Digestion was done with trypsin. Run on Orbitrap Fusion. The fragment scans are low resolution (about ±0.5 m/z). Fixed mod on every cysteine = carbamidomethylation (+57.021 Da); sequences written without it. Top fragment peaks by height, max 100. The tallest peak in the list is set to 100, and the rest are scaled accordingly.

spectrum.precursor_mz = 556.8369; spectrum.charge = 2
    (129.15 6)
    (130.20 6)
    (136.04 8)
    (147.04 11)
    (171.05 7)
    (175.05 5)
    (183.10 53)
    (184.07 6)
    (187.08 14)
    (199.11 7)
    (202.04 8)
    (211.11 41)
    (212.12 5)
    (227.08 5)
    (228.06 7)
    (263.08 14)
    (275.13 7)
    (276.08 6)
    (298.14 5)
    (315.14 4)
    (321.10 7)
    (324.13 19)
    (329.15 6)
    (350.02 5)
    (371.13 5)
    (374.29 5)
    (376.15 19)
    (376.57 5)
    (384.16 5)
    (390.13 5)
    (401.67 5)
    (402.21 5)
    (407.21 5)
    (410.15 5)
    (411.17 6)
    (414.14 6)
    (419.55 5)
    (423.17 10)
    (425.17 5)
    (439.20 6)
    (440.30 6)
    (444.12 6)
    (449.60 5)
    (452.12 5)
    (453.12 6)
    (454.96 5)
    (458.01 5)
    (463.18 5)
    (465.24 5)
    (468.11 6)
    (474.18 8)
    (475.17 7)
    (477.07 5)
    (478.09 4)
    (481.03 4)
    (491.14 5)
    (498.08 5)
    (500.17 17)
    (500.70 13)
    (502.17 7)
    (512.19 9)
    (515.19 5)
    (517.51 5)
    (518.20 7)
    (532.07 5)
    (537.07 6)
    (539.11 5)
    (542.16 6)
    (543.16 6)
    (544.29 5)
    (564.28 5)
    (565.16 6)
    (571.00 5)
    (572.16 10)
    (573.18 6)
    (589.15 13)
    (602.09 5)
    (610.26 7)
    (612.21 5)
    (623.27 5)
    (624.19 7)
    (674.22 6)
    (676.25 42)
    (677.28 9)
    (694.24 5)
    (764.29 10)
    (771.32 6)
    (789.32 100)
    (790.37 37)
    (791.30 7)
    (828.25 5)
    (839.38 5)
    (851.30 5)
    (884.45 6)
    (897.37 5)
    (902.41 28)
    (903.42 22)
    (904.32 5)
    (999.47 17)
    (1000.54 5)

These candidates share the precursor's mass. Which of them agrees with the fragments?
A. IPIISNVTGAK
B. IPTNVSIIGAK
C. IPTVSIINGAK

A
Matching the b and y ions to the spectrum gives 13 for A, 9 for B and 11 for C.

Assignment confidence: 99%
Annotation:
y1	147.04
a2	183.10
b2	211.11
y3	275.13
b3	324.13
y4	376.15
y10++	500.17
y6-NH3	572.16
y6	589.15
y7	676.25
y7 iso1	677.28
y8-H2O	771.32
y8	789.32
y8 iso1	790.37
y9-H2O	884.45
y9	902.41
y10	999.47
y10 iso1	1000.54